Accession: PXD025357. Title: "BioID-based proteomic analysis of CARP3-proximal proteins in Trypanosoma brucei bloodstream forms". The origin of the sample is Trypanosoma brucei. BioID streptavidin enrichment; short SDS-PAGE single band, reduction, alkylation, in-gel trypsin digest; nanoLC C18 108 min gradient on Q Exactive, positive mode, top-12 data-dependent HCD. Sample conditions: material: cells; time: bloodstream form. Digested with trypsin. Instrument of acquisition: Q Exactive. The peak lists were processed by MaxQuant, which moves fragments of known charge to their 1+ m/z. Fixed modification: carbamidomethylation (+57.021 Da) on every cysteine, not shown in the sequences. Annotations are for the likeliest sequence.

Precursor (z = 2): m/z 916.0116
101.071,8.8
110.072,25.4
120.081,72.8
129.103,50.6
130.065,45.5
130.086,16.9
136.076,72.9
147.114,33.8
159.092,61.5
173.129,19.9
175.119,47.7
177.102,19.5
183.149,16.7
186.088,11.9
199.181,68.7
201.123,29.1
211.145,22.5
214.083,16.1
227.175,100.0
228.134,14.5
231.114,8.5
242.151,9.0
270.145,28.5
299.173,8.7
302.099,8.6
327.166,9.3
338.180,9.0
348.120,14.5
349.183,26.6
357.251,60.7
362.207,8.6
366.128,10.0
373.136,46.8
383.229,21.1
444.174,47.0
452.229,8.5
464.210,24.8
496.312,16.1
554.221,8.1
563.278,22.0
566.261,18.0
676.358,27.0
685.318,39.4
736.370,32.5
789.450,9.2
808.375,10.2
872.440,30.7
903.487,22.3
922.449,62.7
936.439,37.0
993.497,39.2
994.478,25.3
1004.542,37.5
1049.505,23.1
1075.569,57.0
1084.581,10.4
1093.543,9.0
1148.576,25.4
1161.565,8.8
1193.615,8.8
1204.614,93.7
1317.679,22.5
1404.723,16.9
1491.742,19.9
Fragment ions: y1 (175.119) | y3 (349.183) | y4 (464.210) | y5 (563.278) | y6 (676.358) | y7 (789.450) | y8 (903.487) | y9 (1004.542) | y10 (1075.569) | y11 (1204.614) | y12 (1317.679) | y13 (1404.723) | y14 (1491.742) | b2 (227.175) | b5-H2O (496.312) | a2 (199.181)
Ranking:
- LLLSSIEATNLLVDSSR [very high]
PTMs: none; Theoretical neutral mass: 1830.0098 Da; Error: -0.7 ppm; Matched intensity: 33%; Backbone bonds with an ion: 14 of 16; Protein: Uncharacterized protein (Tb05.3C6.690, Q582B7); Location: 392-408; Order not fixed by the main ion series: none